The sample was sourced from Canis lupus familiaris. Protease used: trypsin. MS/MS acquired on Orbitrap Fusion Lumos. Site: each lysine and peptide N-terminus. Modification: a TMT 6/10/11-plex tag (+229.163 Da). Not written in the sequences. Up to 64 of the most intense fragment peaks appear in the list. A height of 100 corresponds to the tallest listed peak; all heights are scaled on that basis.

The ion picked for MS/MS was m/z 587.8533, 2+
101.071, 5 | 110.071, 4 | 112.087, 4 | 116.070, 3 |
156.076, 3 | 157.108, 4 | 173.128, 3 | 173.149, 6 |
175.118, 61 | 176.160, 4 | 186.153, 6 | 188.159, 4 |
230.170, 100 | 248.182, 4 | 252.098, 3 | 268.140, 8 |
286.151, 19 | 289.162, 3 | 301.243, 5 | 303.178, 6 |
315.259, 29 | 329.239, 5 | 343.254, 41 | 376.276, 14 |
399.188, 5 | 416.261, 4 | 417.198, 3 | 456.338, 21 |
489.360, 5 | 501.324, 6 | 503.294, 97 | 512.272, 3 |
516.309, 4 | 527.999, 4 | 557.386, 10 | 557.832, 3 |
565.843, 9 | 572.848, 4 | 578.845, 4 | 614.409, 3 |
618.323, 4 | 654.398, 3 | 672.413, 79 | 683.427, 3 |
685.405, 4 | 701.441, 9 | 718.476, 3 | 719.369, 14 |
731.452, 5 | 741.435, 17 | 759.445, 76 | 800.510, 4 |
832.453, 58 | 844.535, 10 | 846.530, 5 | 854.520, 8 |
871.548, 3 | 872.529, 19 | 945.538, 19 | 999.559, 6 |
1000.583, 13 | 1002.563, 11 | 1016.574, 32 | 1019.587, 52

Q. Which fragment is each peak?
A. 230.170 -> cleaved tag | 503.294 -> y4 | 672.413 -> b4 | 759.445 -> b5 | 175.118 -> y1 | 832.453 -> y7 | 343.254 -> b1 | 315.259 -> a1 | 456.338 -> b2 | 872.529 -> b6 | 286.151 -> y2-NH3 | 741.435 -> b5-H2O | 719.369 -> y6 | 1000.583 -> b7 | 557.386 -> b3 | 844.535 -> a6 | 854.520 -> b6-H2O | 303.178 -> y2 | 101.071 -> imm(Q) | 731.452 -> a5 | 578.845 -> precursor-H2O++ | 618.323 -> y5 | 416.261 -> y3 | 157.108 -> y1-H2O | 112.087 -> imm(R-NH3) | 417.198 -> internal-LTDS | 654.398 -> b4-H2O

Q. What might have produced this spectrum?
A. ILTDSIQR (very strong)

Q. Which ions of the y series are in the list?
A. y1, y2, y3, y4, y5, y6 and y7.